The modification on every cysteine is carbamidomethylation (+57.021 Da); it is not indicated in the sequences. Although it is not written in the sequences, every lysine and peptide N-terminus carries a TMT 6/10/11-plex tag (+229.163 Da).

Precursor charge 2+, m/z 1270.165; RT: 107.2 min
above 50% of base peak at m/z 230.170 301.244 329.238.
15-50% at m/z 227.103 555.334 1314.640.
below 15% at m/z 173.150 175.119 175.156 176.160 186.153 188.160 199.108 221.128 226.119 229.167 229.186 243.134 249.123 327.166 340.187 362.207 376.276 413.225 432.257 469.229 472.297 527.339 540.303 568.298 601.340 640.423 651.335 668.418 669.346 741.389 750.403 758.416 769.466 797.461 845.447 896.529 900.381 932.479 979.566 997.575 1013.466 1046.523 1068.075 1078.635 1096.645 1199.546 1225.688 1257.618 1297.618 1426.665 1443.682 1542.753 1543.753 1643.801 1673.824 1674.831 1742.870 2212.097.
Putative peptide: VPEIEVTVEGPNNSSPQTSAVR
Confidence: 0.99
Not ruled out: nothing close
Modified residues: only the fixed ones
Formula: C105[13C]4H180N29[15N]O39
Protein's organism: Mus musculus
Neutral mass: 2538.315 Da
Residues the ladder does not order: P2-E3, P11-N12, P16-T18, S19-V21
Fragment annotation: 230.170: cleaved tag, 329.238: b(1), 301.244: a(1), 1314.640: y(13), 555.334: b(3), 227.103: internal-PE, 797.461: b(5), 469.229: internal-PEIE, 758.416: y(7), 175.119: y(1), 340.187: internal-PEI, 1443.682: y(14), 896.529: b(6), 668.418: b(4), 997.575: b(7), 1257.618: y(12), 1643.801: y(16), 199.108: internal-PE-CO, 568.298: internal-PEIEV, 845.447: y(8), 527.339: a(3), 932.479: y(9), 226.119: internal-PQ, 1543.753: y(15) isotope, 1225.688: b(9), 769.466: a(5), 1542.753: y(15), 432.257: y(4), 741.389: y(7)-NH3, 640.423: a(4), 669.346: internal-PEIEVT, 1096.645: b(8), 327.166: internal-PQT, 1046.523: y(10), 1297.618: y(13)-NH3, 1742.870: y(17), 1426.665: y(14)-NH3, 979.566: b(7)-H2O, 1078.635: b(8)-H2O, 243.134: internal-EI

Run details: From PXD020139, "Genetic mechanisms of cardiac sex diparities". The sample was taken from Mus musculus. The study examines sex differences in mouse heart proteomes across the genetically diverse Collaborative Cross founder strains, in four core genotypes mice separating hormonal from chromosomal effects, and in embryonic day 9.5 hearts. Adult hearts were quantified with TMT 10-plex sets mixing sexes and strains or genotypes; embryonic hearts were analysed label-free. Enzymatic digestion was performed using trypsin. The measurements used Q Exactive HF as the mass spectrometer and HCD for fragmentation.